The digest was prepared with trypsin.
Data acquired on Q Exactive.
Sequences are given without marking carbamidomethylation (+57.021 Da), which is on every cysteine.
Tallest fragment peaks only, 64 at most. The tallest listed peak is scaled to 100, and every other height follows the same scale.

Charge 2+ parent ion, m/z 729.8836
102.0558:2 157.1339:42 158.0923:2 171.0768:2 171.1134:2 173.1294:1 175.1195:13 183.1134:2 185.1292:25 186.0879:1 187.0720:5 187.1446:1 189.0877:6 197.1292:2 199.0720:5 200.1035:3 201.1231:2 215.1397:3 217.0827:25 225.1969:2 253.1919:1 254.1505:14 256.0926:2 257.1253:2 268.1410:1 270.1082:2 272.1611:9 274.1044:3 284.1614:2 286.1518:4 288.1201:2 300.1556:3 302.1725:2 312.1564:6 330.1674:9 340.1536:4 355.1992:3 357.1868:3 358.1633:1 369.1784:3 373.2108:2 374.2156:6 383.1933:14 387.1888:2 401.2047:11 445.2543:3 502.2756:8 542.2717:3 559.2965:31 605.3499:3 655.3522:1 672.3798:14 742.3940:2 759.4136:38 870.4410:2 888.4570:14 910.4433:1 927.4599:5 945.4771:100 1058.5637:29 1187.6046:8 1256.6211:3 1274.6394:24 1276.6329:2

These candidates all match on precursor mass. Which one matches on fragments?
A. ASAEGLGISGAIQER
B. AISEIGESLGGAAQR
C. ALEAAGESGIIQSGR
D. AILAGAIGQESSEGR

Candidate B. Matched b and y ion counts: 1 for A, 15 for B, 3 for C and 3 for D.

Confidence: confident
Annotated peaks: y10+ (945.48), a2+ (157.13), y8+ (759.41), y6+ (559.30), y11+ (1058.56), b2+ (185.13), SE internal (217.08), y13+ (1274.64), b3-H2O+ (254.15), b4-H2O+ (383.19), y9+ (888.46), y7+ (672.38), y1+ (175.12), b4+ (401.20), b3+ (272.16), ISE internal (330.17), y12+ (1187.60), y5+ (502.28), ISE-H2O internal (312.16), y3+ (374.22), SE-CO internal (189.09), SE-H2O internal (199.07), GE internal (187.07), y10-H2O+ (927.46), y2-NH3+ (286.15), y6-NH3+ (542.27), y3-NH3+ (357.19), AQ internal (200.10), EIG internal (300.16), y13-H2O+ (1256.62), GES internal (274.10), y4+ (445.25), y9-H2O+ (870.44), SEIG internal (387.19), IG internal (171.11), E immonium (102.06), IS internal (201.12), a4+ (373.21), y1-NH3+ (158.09), IS-H2O internal (183.11), GES-H2O internal (256.09), y8-NH3+ (742.39), GGAA internal (257.13), GGA internal (186.09), y7-NH3+ (655.35), IS-CO internal (173.13)